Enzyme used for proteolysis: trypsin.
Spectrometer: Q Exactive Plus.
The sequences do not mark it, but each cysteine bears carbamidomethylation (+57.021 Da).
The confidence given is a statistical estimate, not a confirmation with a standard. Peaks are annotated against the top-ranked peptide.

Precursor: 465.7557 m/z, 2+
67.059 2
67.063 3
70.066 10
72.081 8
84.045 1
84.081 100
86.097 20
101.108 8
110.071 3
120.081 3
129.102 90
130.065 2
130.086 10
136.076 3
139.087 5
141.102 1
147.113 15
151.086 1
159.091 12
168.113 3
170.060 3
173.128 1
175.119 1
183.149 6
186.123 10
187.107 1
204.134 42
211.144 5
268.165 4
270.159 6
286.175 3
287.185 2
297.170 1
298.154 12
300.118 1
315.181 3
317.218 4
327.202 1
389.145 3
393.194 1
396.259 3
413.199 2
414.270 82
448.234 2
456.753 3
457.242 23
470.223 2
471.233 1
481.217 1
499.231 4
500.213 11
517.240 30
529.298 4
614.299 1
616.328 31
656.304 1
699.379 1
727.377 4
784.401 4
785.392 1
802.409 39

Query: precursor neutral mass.
In daltons, 929.497, from (m/z − 1.00728) × 2.

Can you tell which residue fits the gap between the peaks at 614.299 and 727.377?
The gap equals 113.078 and corresponds to leucine or isoleucine (L/I), which has a residue mass of 113.084.

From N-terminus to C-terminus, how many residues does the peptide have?
Length: 8 residues.

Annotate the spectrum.
147.113 y1 +K
204.134 y2 +G
317.218 y3 +L
414.270 y4 +P
529.298 y5 +D
616.328 y6 +S
802.409 y7 +W
315.181 b2 +KW
517.240 b4 +SD
614.299 b5 +P
727.377 b6 +L
784.401 b7 +G
129.102 y1-18
130.086 y1-17
186.123 y2-18
187.107 y2-17
396.259 y4-18
393.194 y7-17^2
297.170 b2-18
298.154 b2-17
499.231 b4-18
500.213 b4-17
101.108 a1
287.185 a2
699.379 a6
456.753 precursor-18^2
457.242 precursor-17^2
183.149 int PL-28
211.144 int PL
268.165 int PLG
300.118 int SDP
389.145 int WSD
70.066 imm P
84.081 imm K-17
86.097 imm L/I
159.091 imm W

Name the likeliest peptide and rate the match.
KWSDPLGK (prob. 99%)